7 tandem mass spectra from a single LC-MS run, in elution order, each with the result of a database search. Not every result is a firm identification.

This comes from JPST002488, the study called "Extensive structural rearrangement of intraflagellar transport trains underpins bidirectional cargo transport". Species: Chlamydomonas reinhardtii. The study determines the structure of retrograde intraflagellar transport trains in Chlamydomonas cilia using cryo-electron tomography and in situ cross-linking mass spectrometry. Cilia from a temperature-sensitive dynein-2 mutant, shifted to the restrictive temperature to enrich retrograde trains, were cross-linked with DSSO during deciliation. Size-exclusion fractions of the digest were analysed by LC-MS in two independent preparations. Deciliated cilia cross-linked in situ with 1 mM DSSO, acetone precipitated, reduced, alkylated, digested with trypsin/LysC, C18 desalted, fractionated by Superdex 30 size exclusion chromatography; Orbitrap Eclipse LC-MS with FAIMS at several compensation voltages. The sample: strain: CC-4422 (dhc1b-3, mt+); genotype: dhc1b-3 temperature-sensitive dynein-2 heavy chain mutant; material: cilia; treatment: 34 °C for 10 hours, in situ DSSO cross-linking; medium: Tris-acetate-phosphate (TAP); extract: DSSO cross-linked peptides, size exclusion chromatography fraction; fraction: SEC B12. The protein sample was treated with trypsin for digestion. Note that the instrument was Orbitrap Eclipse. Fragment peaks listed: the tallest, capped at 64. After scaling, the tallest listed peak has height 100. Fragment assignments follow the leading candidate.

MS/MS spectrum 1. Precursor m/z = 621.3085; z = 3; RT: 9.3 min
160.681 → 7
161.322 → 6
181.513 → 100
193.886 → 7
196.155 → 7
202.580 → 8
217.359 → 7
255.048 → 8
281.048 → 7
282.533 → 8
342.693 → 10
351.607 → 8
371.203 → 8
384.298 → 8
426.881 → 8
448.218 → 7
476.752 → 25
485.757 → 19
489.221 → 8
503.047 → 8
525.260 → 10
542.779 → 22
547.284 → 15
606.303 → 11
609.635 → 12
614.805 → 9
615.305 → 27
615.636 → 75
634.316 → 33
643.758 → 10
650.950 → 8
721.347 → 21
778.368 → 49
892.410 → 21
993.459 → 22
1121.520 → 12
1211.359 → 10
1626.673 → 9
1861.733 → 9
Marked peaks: b7++ 342.69; b8++ 371.20; b11-H2O++ 476.75; b11++ 485.76; b12++ 542.78; y5 547.28; b14++ 614.81; precursor-H2O+++ 615.31; precursor-NH3+++ 615.64; y6 634.32; y7 721.35; y8 778.37; y9 892.41; y10 993.46; y12 1121.52
ID: RAGKAEAGGATNGSSTSSPR
ID confidence: 0.90
Runners-up: none
Chemical formula: C72H124N28O30
Protein match: PLAT domain-containing protein (CHLRE_03g166800v5, A0A2K3DWS6)

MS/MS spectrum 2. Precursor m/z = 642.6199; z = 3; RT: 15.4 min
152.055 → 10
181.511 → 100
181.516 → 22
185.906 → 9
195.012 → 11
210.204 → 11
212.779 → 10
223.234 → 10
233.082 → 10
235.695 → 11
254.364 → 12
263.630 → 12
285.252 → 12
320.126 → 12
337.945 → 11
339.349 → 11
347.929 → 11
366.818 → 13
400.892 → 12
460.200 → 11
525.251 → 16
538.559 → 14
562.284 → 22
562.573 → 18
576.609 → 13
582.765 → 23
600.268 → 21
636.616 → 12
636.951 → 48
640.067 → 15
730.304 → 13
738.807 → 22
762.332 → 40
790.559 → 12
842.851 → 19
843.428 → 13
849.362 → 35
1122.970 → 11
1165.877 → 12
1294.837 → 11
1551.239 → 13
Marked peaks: y4-NH3 460.20; b12++ 582.77; precursor-H2O+++ 636.62; precursor-NH3+++ 636.95; y16++ 738.81; y9 762.33; y18++ 842.85; y10 849.36
ID: GALAHSQSMGHSGGGGGMNGR
ID confidence: 0.60
Runners-up: none of these - 0.40

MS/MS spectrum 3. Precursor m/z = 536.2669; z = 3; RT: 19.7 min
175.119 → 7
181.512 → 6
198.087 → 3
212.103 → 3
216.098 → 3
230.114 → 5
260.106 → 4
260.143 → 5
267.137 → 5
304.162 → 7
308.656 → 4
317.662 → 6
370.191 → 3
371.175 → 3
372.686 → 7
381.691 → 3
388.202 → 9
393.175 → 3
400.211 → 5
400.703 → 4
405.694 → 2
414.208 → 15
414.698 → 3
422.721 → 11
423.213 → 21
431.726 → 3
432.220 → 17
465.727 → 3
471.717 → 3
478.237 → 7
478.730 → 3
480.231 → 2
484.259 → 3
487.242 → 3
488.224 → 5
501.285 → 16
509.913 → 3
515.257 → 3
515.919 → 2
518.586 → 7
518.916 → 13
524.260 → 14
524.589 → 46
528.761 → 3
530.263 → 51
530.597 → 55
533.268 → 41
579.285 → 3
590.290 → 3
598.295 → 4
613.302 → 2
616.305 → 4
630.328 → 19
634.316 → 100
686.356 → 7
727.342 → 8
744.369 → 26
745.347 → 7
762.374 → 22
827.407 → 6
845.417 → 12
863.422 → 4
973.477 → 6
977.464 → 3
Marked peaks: y1 175.12; NT-H2O internal 198.09; TQ-H2O internal 212.10; NT internal 216.10; TQ internal 230.11; MQ internal 260.11; b2 260.14; y4++ 267.14; y2 304.16; y5-H2O++ 308.66; y5++ 317.66; b3-H2O 370.19; b3-NH3 371.18; b6++ 372.69; y6++ 381.69; b3 388.20; y3-H2O 414.21; b7-NH3++ 414.70; b7++ 423.21; y3 432.22; b8-H2O++ 478.24; b8-NH3++ 478.73; y8-H2O++ 480.23; b4-NH3 484.26; b8++ 487.24; b4 501.29; y4-H2O 515.26; b9-H2O++ 528.76; precursor-H2O+++ 530.26; precursor-H2O+++ isotope 530.60; y4 533.27; b10-H2O++ 579.29; b5-NH3 613.30; y5-H2O 616.31; b5 630.33; y5 634.32; b6-NH3 727.34; b6 744.37; y6-NH3 745.35; y6 762.37; b7-H2O 827.41; b7 845.42; y7 863.42; b8 973.48; y8 977.46
ID: KMQLENTQTTQER
ID confidence: 0.99
Runners-up: none
Chemical formula: C64H111N21O25S
Protein match: Intraflagellar transport protein 74 (IFT74, Q6RCE1)

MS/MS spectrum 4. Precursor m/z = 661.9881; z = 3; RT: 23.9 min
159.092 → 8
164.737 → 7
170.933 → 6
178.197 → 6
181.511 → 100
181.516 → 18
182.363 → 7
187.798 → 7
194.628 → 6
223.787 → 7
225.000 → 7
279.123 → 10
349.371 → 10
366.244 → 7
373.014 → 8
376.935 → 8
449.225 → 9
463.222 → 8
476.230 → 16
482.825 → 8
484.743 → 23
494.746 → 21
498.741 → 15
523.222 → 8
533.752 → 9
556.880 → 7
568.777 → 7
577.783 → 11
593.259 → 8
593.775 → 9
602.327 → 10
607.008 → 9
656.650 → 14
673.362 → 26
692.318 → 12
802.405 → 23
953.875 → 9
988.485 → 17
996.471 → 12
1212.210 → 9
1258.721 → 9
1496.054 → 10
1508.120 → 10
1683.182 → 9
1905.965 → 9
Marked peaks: immonium W 159.09; b8++ 463.22; y8++ 494.75; b9++ 498.74; y5 602.33; y6 673.36; y7 802.41; y8 988.49; b9 996.47
ID: SSEHEKNLAWEAQQQAK
ID confidence: 0.90
Runners-up: none
Chemical formula: C84H130N26O30
Protein match: RRM domain-containing protein (CHLRE_04g213905v5, A0A2K3DTX1)

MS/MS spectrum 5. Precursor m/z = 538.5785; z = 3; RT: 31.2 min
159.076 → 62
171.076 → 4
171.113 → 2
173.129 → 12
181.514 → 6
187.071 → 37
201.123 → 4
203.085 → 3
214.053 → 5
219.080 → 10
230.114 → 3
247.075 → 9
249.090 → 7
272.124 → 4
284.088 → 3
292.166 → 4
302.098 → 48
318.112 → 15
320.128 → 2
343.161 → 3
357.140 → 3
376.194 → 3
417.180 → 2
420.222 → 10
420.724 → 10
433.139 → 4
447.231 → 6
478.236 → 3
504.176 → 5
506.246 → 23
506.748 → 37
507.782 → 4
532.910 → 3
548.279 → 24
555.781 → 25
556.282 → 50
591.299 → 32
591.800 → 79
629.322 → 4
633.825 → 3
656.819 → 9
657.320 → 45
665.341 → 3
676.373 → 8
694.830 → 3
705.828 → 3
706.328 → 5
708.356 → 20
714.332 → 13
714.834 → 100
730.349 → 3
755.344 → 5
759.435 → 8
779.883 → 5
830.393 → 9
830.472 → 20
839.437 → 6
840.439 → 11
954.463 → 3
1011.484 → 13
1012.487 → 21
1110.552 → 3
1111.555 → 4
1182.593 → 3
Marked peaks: a2 159.08; b2 187.07; VGD internal 272.12; b3-H2O 284.09; b3 302.10; ADM internal 318.11; AVGD internal 343.16; y3 376.19; DMAV internal 417.18; y7++ 420.22; y7++ isotope 420.72; b4 433.14; y4 447.23; b5 504.18; y9++ 506.25; y5 548.28; y10++ 555.78; y11++ 591.30; y12++ 656.82; y6 676.37; y13++ 714.33; y7 839.44; y8 954.46; y9 1011.48; y10 1110.55
ID: DADMAVGDYKTANSR
ID confidence: 0.99
Runners-up: none
Chemical formula: C65H104N20O26S
Protein match: Dynein-1-beta heavy chain, flagellar inner arm I1 complex (DHC10, Q9MBF8)

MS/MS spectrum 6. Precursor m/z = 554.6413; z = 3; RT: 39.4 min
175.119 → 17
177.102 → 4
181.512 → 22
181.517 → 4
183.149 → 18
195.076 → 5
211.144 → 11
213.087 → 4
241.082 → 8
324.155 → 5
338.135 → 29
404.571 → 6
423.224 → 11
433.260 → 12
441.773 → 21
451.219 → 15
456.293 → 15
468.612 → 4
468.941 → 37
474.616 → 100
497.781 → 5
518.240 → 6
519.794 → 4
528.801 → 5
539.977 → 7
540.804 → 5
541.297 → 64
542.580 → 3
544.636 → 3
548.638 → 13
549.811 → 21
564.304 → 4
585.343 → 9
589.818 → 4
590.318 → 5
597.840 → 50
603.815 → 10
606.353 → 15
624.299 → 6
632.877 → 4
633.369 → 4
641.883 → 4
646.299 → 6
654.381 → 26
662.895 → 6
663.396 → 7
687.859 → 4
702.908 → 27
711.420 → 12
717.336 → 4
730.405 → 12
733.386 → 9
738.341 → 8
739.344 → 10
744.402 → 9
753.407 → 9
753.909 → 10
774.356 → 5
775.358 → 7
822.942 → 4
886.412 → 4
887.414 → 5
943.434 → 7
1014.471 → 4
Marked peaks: y1 175.12; PL-CO internal 183.15; PL internal 211.14; a2 213.09; b2 241.08; b3 338.14; a4 423.22; y7-NH3++ 433.26; y7++ 441.77; b4 451.22; y4 456.29; y12+++ 474.62; y8-NH3++ 497.78; y9-H2O++ 540.80; y9-NH3++ 541.30; precursor-H2O+++ 548.64; y9++ 549.81; b5 564.30; y10-NH3++ 597.84; b10++ 603.82; y10++ 606.35; y11-NH3++ 654.38; y11++ 662.90; y11++ isotope 663.40; b12++ 687.86; y12-NH3++ 702.91; y12++ 711.42; b13++ 744.40
ID: [Gln->pyro-Glu]-QEPLISENRRPALR
ID confidence: 0.99
Runners-up: none
Chemical formula: C71H120N24O22
Looks chimeric with: M[Oxidation]RDVQAGFNTDFNK, charge 3, m/z 553.59; its peaks: b4 518.24; y5 624.30; b5 646.30; b6 717.34; y6 738.34; b7 774.36

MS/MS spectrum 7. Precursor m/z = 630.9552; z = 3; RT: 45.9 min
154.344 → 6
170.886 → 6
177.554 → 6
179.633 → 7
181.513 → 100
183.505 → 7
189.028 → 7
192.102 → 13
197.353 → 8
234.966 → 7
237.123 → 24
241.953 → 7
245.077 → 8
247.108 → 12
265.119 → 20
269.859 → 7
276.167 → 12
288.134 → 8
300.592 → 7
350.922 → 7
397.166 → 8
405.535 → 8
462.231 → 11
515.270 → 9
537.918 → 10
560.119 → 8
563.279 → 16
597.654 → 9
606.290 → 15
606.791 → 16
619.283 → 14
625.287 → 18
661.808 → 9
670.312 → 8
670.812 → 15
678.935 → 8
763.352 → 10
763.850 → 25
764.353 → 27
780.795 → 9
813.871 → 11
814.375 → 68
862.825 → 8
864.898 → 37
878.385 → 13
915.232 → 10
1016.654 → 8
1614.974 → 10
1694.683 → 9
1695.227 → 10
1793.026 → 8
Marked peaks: a2 237.12; b2-H2O 247.11; b2 265.12; y2 276.17; y4 462.23; y5 563.28; y12++ 670.31; y7 763.35; y14++ 813.87; y8 878.39
ID: YTTWEGFKDEATGETR
ID confidence: 0.90
Runners-up: none
Chemical formula: C83H119N21O30
Protein match: Pyruvate kinase (CHLRE_03g144847v5, A0A2K3DV78)